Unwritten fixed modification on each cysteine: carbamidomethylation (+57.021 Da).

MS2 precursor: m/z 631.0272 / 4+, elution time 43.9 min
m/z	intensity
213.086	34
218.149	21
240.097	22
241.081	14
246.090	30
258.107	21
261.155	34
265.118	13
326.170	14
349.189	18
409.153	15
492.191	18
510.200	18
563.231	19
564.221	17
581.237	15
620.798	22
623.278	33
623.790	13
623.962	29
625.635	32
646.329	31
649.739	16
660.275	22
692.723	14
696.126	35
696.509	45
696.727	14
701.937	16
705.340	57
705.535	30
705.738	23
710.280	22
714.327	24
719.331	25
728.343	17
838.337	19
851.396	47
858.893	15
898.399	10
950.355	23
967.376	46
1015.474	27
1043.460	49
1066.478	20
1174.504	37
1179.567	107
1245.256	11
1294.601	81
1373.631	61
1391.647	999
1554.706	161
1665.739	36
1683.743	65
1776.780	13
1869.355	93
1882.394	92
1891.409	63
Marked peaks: y(2) +AK (218.15); y(3) +M (349.19); y(6) +NNH (714.33); y(7) +H (851.40); y(9) +SQ (1066.48); y(10) +L (1179.57); y(11) +D (1294.60); y(12) +P (1391.65); y(13) +Y (1554.71); y(14) +E (1683.74); b(2) +MN (246.09); b(3) +Y (409.15); b(4) +T (510.20); b(5) +A (581.24); b(6) +E (710.28); b(7) +Q (838.34); b(8) +E (967.38); y(12)-H2O (1373.63); y(14)-H2O (1665.74); b(4)-H2O (492.19); b(5)-H2O (563.23); b(8)-NH3 (950.36); internal PD (213.09); internal EQ-H2O (240.10); internal EQ (258.11); internal YT (265.12); internal PDL (326.17)
Peptide: MNYTAEQEYPDLSQHNNHMAK
Certainty: 0.99
Lower-ranked matches: none
Elemental formula: C106H157N31O37S2

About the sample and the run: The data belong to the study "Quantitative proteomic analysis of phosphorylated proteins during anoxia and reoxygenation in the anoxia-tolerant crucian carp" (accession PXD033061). Origin (species): Carassius carassius. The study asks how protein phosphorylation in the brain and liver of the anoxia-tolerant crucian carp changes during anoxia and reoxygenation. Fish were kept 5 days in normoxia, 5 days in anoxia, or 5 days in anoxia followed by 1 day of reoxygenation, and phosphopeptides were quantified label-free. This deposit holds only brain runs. Experimental condition: material: brain; extract: phosphopeptides (TiO2 enrichment). Protein digestion was performed with trypsin. Data were collected on Q Exactive.